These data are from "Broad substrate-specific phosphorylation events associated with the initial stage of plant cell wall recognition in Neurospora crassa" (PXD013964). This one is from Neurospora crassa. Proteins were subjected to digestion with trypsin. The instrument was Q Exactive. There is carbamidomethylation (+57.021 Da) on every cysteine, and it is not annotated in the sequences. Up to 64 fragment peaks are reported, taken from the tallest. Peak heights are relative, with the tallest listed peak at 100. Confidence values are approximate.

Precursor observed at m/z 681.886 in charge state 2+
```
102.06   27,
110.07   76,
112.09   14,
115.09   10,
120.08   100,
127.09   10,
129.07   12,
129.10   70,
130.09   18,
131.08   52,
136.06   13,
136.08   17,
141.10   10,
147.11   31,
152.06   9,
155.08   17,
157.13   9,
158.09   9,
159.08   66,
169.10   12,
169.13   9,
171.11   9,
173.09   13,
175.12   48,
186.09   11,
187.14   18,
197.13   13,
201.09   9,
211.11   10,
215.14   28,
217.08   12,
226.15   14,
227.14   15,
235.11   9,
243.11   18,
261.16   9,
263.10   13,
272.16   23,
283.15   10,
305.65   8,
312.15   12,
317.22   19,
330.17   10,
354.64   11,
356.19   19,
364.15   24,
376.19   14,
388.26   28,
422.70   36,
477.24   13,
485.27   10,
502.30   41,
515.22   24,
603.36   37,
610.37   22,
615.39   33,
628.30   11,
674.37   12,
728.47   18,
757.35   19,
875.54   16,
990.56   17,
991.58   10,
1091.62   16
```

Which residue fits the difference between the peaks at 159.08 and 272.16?
The peaks are 113.08 apart, matching leucine or isoleucine (L/I) with residue mass 113.08.

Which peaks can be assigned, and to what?
147.11 (y1); 317.22 (y3); 388.26 (y4); 502.30 (y5); 615.39 (y6); 728.47 (y7); 875.54 (y8); 990.56 (y9); 1091.62 (y10); 159.08 (b2); 272.16 (b3); 129.10 (y1-H2O); 130.09 (y1-NH3); 485.27 (y5-NH3); 131.08 (a2); 243.11 (internal NAG); 312.15 (internal LTD-H2O); 330.17 (internal LTD); 356.19 (internal INAG); 364.15 (internal TDF); 376.19 (internal DFL); 477.24 (internal LTDF); 120.08 (imm. F)

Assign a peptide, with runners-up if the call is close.
SALTDFLINAGIK [near certain, 99%]

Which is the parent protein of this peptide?
inositol-3-phosphate synthase (inl, Q1K6Y9), residues 336 to 348.